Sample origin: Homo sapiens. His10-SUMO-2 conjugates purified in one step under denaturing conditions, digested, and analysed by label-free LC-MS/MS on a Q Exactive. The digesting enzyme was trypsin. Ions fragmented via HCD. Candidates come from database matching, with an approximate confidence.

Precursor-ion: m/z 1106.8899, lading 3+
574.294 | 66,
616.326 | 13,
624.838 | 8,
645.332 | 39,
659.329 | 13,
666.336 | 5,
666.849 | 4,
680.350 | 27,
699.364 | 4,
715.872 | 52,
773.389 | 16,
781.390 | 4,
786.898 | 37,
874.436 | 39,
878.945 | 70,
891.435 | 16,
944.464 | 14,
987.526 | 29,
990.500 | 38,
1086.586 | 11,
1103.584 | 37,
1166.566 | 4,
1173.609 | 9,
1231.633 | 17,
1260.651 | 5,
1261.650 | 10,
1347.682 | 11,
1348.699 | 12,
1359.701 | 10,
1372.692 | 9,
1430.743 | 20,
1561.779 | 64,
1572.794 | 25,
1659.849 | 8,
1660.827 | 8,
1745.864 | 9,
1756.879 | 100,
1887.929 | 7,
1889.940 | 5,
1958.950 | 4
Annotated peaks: 1756.879 (y17); 878.945 (y17++); 574.294 (y5); 1561.779 (b14); 715.872 (b13++); 874.436 (y8); 645.332 (y6); 990.500 (b9); 1103.584 (b10); 786.898 (y15++); 987.526 (y9); 680.350 (b12++); 1572.794 (y15); 1430.743 (b13); 1231.633 (b11); 891.435 (b8); 773.389 (y7); 944.464 (y18++); 616.326 (b11++); 1347.682 (y13); 1086.586 (y10); 1359.701 (b12); 1261.650 (y12 13C); 1745.864 (b16); 1173.609 (y11); 1372.692 (b26++); 1887.929 (y18); 1260.651 (y12); 1958.950 (y19); 781.390 (b14++)
Candidate sequences: {"LPNHDTNVVIQQAMPSPQSSSVITQAPSTNR as its M+1 isotope": "90%"}
Modifications: none
Chemical formula: C139H229N43O49S
Monoisotopic mass: 3316.6470 Da
Intensity explained: 92%
Taxon: Homo sapiens
Residues whose order the peaks leave open: L1-V8, P15-S16, P17-Q18, P27-R31